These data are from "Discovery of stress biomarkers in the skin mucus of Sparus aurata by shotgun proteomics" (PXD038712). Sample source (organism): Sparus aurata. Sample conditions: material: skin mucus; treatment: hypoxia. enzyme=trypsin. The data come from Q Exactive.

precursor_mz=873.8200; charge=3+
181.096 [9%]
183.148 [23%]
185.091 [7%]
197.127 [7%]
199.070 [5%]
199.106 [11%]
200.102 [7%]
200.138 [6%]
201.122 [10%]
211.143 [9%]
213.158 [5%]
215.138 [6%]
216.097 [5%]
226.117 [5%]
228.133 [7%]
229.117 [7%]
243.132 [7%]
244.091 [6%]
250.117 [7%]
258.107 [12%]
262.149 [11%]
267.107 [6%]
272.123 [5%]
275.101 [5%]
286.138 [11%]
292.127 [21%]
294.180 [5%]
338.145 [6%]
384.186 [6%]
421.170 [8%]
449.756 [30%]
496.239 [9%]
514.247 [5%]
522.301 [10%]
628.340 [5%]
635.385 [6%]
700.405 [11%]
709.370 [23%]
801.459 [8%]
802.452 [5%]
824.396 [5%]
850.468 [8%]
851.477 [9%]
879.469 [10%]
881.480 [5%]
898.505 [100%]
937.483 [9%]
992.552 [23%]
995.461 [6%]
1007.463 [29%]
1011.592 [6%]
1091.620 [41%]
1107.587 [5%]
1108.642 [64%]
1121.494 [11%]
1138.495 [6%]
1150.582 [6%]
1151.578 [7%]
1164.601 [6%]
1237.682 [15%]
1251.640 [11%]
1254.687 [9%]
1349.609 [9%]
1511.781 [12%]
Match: KLAQQYFLVYQEPIPTGQLVQR - 0.90
Mods: none
Chemical formula: C122H191N31O33
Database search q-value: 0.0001
From protein: Proteasome subunit alpha type-2 (PSMA2, A0A671W6H0)
Protein's organism: Sparus aurata
Assigned peaks: {"y6": 700.405, "y7": 801.459, "y8": 898.505, "y8²⁺": 449.756, "y9": 1011.592, "y10": 1108.642, "y11": 1237.682, "b7": 879.469, "b8": 992.552, "b9": 1091.620, "b10": 1254.687, "b12": 1511.781, "y8-NH3": 881.480, "a7": 851.477, "internal-PT-H2O": 181.096, "internal-PI-CO": 183.148, "internal-PT": 199.106, "internal-AQ": 200.102, "internal-VQ-CO": 200.138, "internal-PI": 211.143, "internal-LV": 213.158, "internal-VQ": 228.133, "internal-QE": 258.107, "internal-QY": 292.127, "internal-PTGQ": 384.186, "internal-YQE": 421.170}